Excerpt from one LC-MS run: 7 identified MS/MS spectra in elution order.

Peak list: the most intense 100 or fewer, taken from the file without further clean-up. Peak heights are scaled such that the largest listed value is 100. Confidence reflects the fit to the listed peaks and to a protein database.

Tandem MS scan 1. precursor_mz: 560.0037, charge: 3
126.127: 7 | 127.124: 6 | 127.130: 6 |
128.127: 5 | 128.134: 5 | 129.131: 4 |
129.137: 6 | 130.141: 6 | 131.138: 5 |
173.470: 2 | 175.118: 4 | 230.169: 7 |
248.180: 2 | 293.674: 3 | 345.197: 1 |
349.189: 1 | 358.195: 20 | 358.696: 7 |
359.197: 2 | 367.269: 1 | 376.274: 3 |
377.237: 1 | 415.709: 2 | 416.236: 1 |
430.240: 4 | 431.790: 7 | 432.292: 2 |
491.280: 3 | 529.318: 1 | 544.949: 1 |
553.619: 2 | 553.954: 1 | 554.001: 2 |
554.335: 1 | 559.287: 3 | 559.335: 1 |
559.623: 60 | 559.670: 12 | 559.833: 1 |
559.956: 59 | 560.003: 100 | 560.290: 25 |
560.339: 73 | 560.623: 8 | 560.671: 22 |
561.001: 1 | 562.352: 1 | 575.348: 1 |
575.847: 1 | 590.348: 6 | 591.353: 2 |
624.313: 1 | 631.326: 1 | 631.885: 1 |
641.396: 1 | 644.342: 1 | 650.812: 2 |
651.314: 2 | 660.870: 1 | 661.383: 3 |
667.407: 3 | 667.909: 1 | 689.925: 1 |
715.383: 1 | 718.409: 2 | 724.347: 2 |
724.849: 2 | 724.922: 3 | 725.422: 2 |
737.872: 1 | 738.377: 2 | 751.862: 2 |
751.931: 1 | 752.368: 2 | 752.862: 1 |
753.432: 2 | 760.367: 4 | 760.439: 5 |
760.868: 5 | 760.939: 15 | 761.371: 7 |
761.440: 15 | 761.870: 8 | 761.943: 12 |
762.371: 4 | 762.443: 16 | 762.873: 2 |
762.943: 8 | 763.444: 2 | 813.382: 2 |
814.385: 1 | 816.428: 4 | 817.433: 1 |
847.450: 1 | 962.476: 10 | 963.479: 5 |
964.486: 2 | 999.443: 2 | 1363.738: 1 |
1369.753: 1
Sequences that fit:
1. [TMT6plex]-DALATDEK[TMT6plex]K[TMT6plex]	90%
Theoretical neutral mass: 1676.9917 Da
Share of listed intensity explained: 42%
Cleavages seen: 6 of 8
Order not fixed by the main ion series: A4-D6
Peak identities:
126.127 → tag reporter
127.124 → tag reporter
127.130 → tag reporter
128.127 → tag reporter
128.134 → tag reporter
129.131 → tag reporter
129.137 → tag reporter
130.141 → tag reporter
131.138 → tag reporter
230.169 → tag ion
345.197 → b1
367.269 → y2^2+
376.274 → y1
416.236 → b2
431.790 → y3^2+
432.292 → y3^2+ 13C
529.318 → b3
554.001 → p-H2O^3+
554.335 → p-H2O^3+ 13C
560.003 → p^3+
560.339 → p^3+ 13C
560.671 → p^3+ 13C2
561.001 → p^3+ 13C3
575.348 → y6^2+
575.847 → y6^2+ 13C
631.885 → y7^2+
667.407 → y8^2+
667.909 → y8^2+ 13C
816.428 → b6
817.433 → b6 13C
Probable co-eluting peptide: [TMT6plex]-FGGVAGEDERGPTR (3+), giving y1 175.118, y4 430.240, b3 491.280, b4 590.348, b5 661.383, y6 715.383, b6 718.409, b7 847.450, b8 962.476

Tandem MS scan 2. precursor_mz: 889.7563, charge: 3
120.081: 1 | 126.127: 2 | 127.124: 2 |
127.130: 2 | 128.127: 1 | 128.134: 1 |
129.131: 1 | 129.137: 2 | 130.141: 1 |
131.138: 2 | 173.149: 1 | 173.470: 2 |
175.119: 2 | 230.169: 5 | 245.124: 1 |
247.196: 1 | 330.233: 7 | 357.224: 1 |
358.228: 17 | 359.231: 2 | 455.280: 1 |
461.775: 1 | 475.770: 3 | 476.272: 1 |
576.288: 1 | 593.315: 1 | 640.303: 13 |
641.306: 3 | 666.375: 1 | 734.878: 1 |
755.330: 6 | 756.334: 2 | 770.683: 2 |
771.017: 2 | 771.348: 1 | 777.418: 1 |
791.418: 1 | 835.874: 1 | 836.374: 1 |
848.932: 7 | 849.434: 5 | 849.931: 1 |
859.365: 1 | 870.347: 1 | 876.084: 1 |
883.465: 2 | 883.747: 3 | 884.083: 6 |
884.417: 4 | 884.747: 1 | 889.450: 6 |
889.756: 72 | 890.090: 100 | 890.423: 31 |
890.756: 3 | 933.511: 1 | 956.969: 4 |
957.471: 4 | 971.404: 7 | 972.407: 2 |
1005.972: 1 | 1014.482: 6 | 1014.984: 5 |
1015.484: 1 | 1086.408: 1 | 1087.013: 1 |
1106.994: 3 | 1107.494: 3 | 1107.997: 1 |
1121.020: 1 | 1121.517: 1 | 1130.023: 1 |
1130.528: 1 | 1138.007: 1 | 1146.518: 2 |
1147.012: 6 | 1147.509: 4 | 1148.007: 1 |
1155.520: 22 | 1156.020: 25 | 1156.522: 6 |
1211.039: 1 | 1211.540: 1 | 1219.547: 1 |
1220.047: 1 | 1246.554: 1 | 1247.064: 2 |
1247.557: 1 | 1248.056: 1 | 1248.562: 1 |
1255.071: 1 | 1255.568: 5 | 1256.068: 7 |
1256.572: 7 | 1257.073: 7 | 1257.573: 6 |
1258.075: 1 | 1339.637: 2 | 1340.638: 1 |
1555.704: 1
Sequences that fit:
1. [TMT6plex]-QPPNQRPGGYGSLDTDDGSSFSR	99%
Theoretical neutral mass: 2666.2524 Da
Share of listed intensity explained: 87%
Cleavages seen: 11 of 22
Order not fixed by the main ion series: P3-N4, Q5-R6, P7-S12, T15-D16, G18-S20, F21-S22
Peak identities:
120.081 → immonium F
126.127 → tag reporter
127.124 → tag reporter
127.130 → tag reporter
128.127 → tag reporter
128.134 → tag reporter
129.131 → tag reporter
129.137 → tag reporter
130.141 → tag reporter
131.138 → tag reporter
175.119 → y1
230.169 → tag ion
245.124 → y2-NH3
330.233 → a1
358.228 → b1
359.231 → b1 13C
455.280 → b2
475.770 → b6^2+
476.272 → b6^2+ 13C
593.315 → internal-PPNQR
640.303 → y6
641.306 → y6 13C
666.375 → b4
734.878 → b12^2+
755.330 → y7
756.334 → y7 13C
770.683 → y22^3+
771.017 → y22^3+ 13C
771.348 → y22^3+ 13C2
791.418 → b13^2+
848.932 → b14^2+
849.434 → b14^2+ 13C
849.931 → b14^2+ 13C2
859.365 → y17^2+
883.747 → p-H2O^3+
884.083 → p-NH3^3+
884.417 → p-NH3^3+ 13C
884.747 → p-NH3^3+ 13C2
889.756 → p^3+
890.090 → p^3+ 13C
890.423 → p^3+ 13C2
890.756 → p^3+ 13C3
933.511 → b6-NH3
956.969 → b16^2+
957.471 → b16^2+ 13C
971.404 → y9
972.407 → y9 13C
1005.972 → b17-NH3^2+
1014.482 → b17^2+
1014.984 → b17^2+ 13C
1015.484 → b17^2+ 13C2
1106.994 → y21^2+
1107.494 → y21^2+ 13C
1107.997 → y21^2+ 13C2
1121.020 → b20-H2O^2+
1121.517 → b20-H2O^2+ 13C
1130.023 → b20^2+
1130.528 → b20^2+ 13C
1146.518 → y22-H2O^2+
1147.012 → y22-NH3^2+
1147.509 → y22-NH3^2+ 13C
1148.007 → y22-NH3^2+ 13C2
1155.520 → y22^2+
1156.020 → y22^2+ 13C
1156.522 → y22^2+ 13C2
1247.064 → b22^2+
1247.557 → b22^2+ 13C
1248.056 → b22^2+ 13C2
1248.562 → b22^2+ 13C3

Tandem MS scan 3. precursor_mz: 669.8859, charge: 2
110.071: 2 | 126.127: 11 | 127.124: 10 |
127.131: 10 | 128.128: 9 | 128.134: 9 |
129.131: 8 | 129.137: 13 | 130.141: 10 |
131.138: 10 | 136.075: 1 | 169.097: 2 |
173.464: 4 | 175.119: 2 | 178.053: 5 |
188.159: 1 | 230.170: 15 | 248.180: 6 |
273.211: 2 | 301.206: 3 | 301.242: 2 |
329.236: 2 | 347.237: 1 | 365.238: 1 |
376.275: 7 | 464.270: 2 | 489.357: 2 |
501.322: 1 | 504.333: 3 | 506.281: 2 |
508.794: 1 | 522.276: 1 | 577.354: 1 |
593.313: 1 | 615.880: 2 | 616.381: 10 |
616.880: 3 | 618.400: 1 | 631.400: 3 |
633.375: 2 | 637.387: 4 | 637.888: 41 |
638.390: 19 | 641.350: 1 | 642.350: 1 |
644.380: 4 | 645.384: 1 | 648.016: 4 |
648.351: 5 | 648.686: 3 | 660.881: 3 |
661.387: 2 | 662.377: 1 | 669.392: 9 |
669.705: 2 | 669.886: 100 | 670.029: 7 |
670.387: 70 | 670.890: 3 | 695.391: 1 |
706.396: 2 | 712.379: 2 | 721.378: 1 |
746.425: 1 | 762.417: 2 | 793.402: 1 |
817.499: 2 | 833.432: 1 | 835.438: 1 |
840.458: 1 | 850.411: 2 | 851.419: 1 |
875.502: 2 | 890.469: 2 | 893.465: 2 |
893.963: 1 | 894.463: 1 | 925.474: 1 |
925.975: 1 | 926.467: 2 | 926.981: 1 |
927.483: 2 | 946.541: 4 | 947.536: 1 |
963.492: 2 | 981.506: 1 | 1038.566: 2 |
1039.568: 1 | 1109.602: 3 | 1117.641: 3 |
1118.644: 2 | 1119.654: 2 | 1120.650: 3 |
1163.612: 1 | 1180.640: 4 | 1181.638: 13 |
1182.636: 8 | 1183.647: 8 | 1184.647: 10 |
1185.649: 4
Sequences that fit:
1. [TMT6plex]-AYLEEQK[TMT6plex]	90%
Theoretical neutral mass: 1337.7597 Da
Share of listed intensity explained: 55%
Cleavages seen: 6 of 6
Order not fixed by the main ion series: none
Peak identities:
126.127 → tag reporter
127.124 → tag reporter
127.131 → tag reporter
128.128 → tag reporter
128.134 → tag reporter
129.131 → tag reporter
129.137 → tag reporter
130.141 → tag reporter
131.138 → tag reporter
136.075 → immonium Y
230.170 → tag ion
273.211 → a1
301.206 → b1
376.275 → y1
464.270 → b2
504.333 → y2
577.354 → b3
633.375 → y3
660.881 → p-H2O^2+
661.387 → p-H2O^2+ 13C
669.886 → p^2+
670.387 → p^2+ 13C
670.890 → p^2+ 13C2
706.396 → b4
762.417 → y4
835.438 → b5
875.502 → y5
963.492 → b6
1038.566 → y6
1039.568 → y6 13C

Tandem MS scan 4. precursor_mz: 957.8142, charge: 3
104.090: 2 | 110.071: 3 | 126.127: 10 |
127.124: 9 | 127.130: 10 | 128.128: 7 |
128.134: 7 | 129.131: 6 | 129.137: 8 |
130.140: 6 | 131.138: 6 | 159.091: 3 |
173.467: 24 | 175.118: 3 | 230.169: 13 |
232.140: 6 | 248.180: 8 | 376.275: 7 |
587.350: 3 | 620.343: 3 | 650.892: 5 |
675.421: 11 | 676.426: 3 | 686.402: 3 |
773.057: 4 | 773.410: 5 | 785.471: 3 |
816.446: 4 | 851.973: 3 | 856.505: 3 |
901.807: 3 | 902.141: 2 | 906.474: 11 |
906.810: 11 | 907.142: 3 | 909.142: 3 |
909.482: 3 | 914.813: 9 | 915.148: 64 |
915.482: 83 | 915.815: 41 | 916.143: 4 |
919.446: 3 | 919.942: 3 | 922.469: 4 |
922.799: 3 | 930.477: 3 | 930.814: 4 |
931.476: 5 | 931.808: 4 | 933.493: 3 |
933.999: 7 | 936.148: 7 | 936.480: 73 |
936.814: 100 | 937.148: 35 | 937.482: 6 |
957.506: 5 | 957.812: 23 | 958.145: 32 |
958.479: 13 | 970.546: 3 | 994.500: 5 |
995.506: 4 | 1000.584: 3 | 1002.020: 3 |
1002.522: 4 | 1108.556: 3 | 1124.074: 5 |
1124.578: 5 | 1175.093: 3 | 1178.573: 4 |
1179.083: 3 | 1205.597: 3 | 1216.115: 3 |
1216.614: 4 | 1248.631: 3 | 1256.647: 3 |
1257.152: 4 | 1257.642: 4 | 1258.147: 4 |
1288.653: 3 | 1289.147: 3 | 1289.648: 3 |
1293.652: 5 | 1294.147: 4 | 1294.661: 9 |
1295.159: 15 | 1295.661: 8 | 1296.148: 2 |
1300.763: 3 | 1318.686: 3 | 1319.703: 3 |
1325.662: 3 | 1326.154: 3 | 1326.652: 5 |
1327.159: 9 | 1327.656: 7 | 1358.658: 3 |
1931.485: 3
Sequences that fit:
1. [TMT6plex]-M[Oxidation]M[Oxidation]TSEQAEAAMEGLK[TMT6plex]GEIIEGR	90%
Theoretical neutral mass: 2870.4230 Da
Share of listed intensity explained: 44%
Cleavages seen: 8 of 21
Order not fixed by the main ion series: M1-T3, S4-E8, A10-E12, G13-K15, G16-E17, I18-E20
Peak identities:
126.127 → tag reporter
127.124 → tag reporter
127.130 → tag reporter
128.128 → tag reporter
128.134 → tag reporter
129.131 → tag reporter
129.137 → tag reporter
130.140 → tag reporter
131.138 → tag reporter
175.118 → y1
230.169 → tag ion
232.140 → y2
587.350 → y5
650.892 → y10^2+
773.410 → y7
816.446 → y13^2+
851.973 → y14^2+
936.480 → p-CH4SO^3+
936.814 → p-CH4SO^3+ 13C
937.148 → p-CH4SO^3+ 13C2
937.482 → p-CH4SO^3+ 13C3
957.812 → p^3+
958.145 → p^3+ 13C
958.479 → p^3+ 13C2
1124.074 → y19^2+
1124.578 → y19^2+ 13C
1300.763 → y10

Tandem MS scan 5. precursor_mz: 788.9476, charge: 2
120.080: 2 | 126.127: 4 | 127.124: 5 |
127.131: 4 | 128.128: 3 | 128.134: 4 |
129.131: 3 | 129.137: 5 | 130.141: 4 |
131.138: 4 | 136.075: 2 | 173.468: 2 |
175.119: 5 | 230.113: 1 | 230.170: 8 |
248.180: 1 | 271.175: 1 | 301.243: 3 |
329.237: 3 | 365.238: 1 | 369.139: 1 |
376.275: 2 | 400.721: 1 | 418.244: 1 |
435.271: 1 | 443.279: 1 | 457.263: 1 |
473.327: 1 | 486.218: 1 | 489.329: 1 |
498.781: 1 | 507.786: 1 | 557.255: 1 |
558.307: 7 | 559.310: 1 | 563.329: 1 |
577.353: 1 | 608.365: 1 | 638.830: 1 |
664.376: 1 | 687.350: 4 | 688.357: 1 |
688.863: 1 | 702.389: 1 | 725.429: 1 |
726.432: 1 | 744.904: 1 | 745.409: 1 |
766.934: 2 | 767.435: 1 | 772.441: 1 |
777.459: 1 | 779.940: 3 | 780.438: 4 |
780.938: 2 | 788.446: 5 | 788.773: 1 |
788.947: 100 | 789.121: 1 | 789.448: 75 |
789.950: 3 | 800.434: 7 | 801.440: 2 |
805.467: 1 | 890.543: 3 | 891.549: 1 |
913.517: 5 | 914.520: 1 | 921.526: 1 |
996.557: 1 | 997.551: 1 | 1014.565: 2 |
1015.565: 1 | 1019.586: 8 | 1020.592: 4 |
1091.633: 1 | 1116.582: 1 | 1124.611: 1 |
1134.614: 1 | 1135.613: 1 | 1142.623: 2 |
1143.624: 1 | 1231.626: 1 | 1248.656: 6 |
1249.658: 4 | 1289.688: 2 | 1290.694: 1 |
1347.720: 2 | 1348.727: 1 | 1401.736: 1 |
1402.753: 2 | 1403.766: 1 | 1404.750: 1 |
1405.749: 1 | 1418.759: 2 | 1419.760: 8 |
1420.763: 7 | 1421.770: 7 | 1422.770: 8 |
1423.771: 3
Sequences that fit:
1. [TMT6plex]-VNDELLTQFIR	99%
Theoretical neutral mass: 1575.8823 Da
Share of listed intensity explained: 80%
Cleavages seen: 10 of 10
Order not fixed by the main ion series: none
Peak identities:
120.080 → immonium F
126.127 → tag reporter
127.124 → tag reporter
127.131 → tag reporter
128.128 → tag reporter
128.134 → tag reporter
129.131 → tag reporter
129.137 → tag reporter
130.141 → tag reporter
131.138 → tag reporter
175.119 → y1
230.113 → internal-TQ
230.170 → tag ion
271.175 → y2-NH3
301.243 → a1
329.237 → b1
418.244 → y3-NH3
435.271 → y3
443.279 → b2
457.263 → internal-ELLT
558.307 → b3
559.310 → b3 13C
563.329 → y4
664.376 → y5
687.350 → b4
688.357 → b4 13C
772.441 → a5
777.459 → y6
779.940 → p-H2O^2+
780.438 → p-NH3^2+
780.938 → p-NH3^2+ 13C
788.947 → p^2+
789.448 → p^2+ 13C
789.950 → p^2+ 13C2
800.434 → b5
801.440 → b5 13C
890.543 → y7
891.549 → y7 13C
913.517 → b6
914.520 → b6 13C
996.557 → b7-H2O
1014.565 → b7
1015.565 → b7 13C
1019.586 → y8
1020.592 → y8 13C
1124.611 → b8-H2O
1134.614 → y9
1135.613 → y9 13C
1142.623 → b8
1143.624 → b8 13C
1231.626 → y10-NH3
1248.656 → y10
1249.658 → y10 13C
1289.688 → b9
1290.694 → b9 13C

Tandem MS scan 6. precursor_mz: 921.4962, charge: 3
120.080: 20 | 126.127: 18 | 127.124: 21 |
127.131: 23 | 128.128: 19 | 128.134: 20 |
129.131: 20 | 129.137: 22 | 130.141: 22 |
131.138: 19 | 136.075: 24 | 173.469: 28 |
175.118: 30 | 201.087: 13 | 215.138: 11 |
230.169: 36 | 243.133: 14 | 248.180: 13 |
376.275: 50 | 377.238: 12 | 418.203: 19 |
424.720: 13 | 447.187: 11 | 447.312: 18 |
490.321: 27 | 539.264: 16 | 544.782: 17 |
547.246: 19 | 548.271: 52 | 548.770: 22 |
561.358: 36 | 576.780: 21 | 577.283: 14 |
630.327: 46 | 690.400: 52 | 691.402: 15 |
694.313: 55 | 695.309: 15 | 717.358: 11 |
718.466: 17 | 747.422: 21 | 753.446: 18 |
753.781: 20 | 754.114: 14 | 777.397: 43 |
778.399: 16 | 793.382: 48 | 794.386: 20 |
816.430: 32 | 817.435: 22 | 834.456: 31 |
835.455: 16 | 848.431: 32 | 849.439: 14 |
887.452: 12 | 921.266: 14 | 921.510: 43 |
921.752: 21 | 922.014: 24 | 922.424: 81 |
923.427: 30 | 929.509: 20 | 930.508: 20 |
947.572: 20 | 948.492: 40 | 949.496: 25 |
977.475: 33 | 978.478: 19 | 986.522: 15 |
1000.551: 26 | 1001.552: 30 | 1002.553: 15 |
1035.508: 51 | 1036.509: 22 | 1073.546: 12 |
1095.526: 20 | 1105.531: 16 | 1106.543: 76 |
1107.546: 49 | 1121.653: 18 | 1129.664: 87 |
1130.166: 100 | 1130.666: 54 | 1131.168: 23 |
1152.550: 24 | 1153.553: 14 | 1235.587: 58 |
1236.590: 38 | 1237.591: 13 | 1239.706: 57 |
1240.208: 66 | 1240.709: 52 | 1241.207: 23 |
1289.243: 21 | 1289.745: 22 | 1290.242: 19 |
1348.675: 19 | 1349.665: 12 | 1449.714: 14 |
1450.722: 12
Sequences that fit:
1. [TMT6plex]-LSFYM[Oxidation]VSAGEEAVSVGTASALAK[TMT6plex]	90%
Theoretical neutral mass: 2761.4614 Da
Share of listed intensity explained: 16%
Cleavages seen: 8 of 22
Order not fixed by the main ion series: L1-S2, F3-M5, A8-V15, G16-A18, S19-L21
Peak identities:
120.080 → immonium F
126.127 → tag reporter
127.124 → tag reporter
127.131 → tag reporter
128.128 → tag reporter
128.134 → tag reporter
129.131 → tag reporter
129.137 → tag reporter
130.141 → tag reporter
131.138 → tag reporter
136.075 → immonium Y
230.169 → tag ion
376.275 → y1
447.312 → y2
718.466 → y5
778.399 → y21^3+
887.452 → b5
929.509 → y18-H2O^2+
947.572 → y8
986.522 → b6
1073.546 → b7

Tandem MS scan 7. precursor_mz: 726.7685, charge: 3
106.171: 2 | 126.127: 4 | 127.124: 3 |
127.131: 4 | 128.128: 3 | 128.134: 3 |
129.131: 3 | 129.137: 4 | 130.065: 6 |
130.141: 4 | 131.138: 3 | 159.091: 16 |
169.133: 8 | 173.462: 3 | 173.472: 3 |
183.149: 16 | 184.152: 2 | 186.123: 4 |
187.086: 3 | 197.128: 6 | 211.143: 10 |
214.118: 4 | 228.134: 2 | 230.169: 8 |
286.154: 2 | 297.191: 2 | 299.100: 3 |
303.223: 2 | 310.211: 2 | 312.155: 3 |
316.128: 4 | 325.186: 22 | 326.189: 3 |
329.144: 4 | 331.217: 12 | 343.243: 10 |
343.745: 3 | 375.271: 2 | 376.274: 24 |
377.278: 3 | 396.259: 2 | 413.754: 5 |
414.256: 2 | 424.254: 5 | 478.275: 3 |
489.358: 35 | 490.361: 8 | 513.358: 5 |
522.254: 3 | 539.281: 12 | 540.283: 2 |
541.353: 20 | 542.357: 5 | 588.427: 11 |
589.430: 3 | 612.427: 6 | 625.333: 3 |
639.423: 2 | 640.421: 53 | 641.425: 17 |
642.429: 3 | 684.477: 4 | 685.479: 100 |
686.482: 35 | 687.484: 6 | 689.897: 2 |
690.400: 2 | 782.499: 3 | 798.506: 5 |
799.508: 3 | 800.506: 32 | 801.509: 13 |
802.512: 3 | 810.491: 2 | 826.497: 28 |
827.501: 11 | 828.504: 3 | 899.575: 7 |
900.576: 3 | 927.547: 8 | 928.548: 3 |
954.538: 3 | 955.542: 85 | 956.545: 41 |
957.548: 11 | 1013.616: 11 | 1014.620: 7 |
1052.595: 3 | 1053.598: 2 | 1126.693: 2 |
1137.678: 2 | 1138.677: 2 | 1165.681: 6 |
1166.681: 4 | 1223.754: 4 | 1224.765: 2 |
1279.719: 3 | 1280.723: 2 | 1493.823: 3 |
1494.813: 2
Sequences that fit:
1. [TMT6plex]-TPIVWEPINVDPVLK[TMT6plex]	99%
Theoretical neutral mass: 2177.2866 Da
Share of listed intensity explained: 94%
Cleavages seen: 13 of 14
Order not fixed by the main ion series: P2-I3
Peak identities:
126.127 → tag reporter
127.124 → tag reporter
127.131 → tag reporter
128.128 → tag reporter
128.134 → tag reporter
129.131 → tag reporter
129.137 → tag reporter
130.141 → tag reporter
131.138 → tag reporter
159.091 → immonium W
169.133 → internal-PV-CO
183.149 → internal-PI-CO
184.152 → internal-PI-CO 13C
186.123 → internal-NV-CO
197.128 → internal-PV
211.143 → internal-PI
214.118 → internal-NV
228.134 → internal-IN
230.169 → tag ion
286.154 → internal-VW
303.223 → a1
310.211 → internal-PIV
312.155 → internal-VDP
316.128 → internal-WE
325.186 → internal-PIN
326.189 → internal-PIN 13C
329.144 → internal-NVD
331.217 → b1
343.243 → y4^2+
343.745 → y4^2+ 13C
376.274 → y1
377.278 → y1 13C
424.254 → internal-PINV
489.358 → y2
490.361 → y2 13C
513.358 → a3
539.281 → internal-PINVD
540.283 → internal-PINVD 13C
541.353 → b3
542.357 → b3 13C
588.427 → y3
589.430 → y3 13C
612.427 → a4
625.333 → internal-PIVWE
640.421 → b4
641.425 → b4 13C
642.429 → b4 13C2
685.479 → y4
686.482 → y4 13C
687.484 → y4 13C2
782.499 → y5-H2O
798.506 → a5
799.508 → a5 13C
800.506 → y5
801.509 → y5 13C
802.512 → y5 13C2
826.497 → b5
827.501 → b5 13C
828.504 → b5 13C2
899.575 → y6
900.576 → y6 13C
927.547 → a6
928.548 → a6 13C
955.542 → b6
956.545 → b6 13C
957.548 → b6 13C2
1013.616 → y7
1014.620 → y7 13C
1052.595 → b7
1053.598 → b7 13C
1126.693 → y8
1137.678 → a8
1138.677 → a8 13C
1165.681 → b8
1166.681 → b8 13C
1223.754 → y9
1224.765 → y9 13C
1279.719 → b9
1280.723 → b9 13C
1493.823 → b11

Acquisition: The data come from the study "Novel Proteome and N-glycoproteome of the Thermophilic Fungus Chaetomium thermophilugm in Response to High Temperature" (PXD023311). The analysed material came from Thermochaetoides thermophila. Experimental condition: strain: CGMCC 3.17990; material: mycelium; medium: CCM medium; time: 3 days growth; temperature: 30, 50 and 55 °C mixed in one TMT set; fraction: 10. Protease used: trypsin. Instrument: Q Exactive Plus; fragmentation: HCD.